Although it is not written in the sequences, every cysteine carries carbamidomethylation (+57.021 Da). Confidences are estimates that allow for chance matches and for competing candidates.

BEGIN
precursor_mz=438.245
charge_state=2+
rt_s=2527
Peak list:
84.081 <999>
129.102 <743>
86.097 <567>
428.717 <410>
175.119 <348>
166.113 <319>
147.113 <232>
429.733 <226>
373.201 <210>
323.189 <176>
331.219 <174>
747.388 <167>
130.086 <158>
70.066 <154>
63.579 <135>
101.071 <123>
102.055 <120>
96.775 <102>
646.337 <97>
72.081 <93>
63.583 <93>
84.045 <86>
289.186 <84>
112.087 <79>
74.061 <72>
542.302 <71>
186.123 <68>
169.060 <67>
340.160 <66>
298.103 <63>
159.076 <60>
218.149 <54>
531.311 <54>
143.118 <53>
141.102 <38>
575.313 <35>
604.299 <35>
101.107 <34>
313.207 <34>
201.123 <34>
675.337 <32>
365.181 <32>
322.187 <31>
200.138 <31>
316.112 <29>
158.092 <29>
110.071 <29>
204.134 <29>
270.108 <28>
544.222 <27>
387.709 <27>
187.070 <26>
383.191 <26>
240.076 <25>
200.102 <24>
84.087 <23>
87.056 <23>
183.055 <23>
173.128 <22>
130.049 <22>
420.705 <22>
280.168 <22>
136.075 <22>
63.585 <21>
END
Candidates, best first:
1) KTDIEAAK (fairly confident)
Modified residues: none
Theoretical neutral mass: 874.4760 Da
Intensity explained: 51%
Cleavages seen: 6 of 7
Termini: one end was not made by the enzyme
Peak assignments: immonium T (74.061); immonium E-H2O (84.045); immonium K-NH3 (84.081); immonium L/I (86.097); a1 (101.107); immonium E (102.055); y1-H2O (129.102); y1-NH3 (130.086); y1 (147.113); y2-H2O (200.138); y2-NH3 (201.123); y2 (218.149); y3 (289.186); precursor-NH3++ (429.733); y5 (531.311); y6 (646.337); y7 (747.388)

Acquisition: Sample conditions: organism: Synechococcus; treatment: cyanophage infection. Proteolysis was carried out with trypsin. MS2 spectra: HCD, acquired on Q Exactive.